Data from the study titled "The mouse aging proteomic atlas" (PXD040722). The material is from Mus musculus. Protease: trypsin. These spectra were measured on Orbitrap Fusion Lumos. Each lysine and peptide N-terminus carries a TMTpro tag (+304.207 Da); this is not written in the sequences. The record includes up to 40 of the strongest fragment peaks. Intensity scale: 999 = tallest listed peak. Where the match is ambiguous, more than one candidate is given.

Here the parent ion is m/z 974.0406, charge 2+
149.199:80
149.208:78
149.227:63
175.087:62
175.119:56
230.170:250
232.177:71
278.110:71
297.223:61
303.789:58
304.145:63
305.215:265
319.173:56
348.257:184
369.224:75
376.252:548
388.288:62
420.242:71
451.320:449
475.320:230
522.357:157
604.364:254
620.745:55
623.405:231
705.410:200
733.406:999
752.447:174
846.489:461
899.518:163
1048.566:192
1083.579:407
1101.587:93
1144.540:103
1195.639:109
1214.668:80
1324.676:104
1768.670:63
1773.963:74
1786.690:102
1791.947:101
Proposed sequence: AVEEIW[+15.9949]FETAK
Posterior probability: 90%
Runners-up: none in contention
Mass error: +1.0 ppm
Explained intensity: 76%
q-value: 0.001
Protein match: Hydroxylysine kinase (Hykk, Q5U5V2)
Residues: 358-368
Taxon: Mus musculus
Residues the ladder does not order: none
Fragment matches: y1 at 451.320, y2 at 522.357, y3 at 623.405, y4 at 752.447, y5 at 899.518, y6 at 1101.587, y7 at 1214.668, b1 at 376.252, b2 at 475.320, b3 at 604.364, b4 at 733.406, b5 at 846.489, b6 at 1048.566, b7 at 1195.639, b8 at 1324.676, y6-H2O at 1083.579, a1 at 348.257, a4 at 705.410, intact tag at 305.215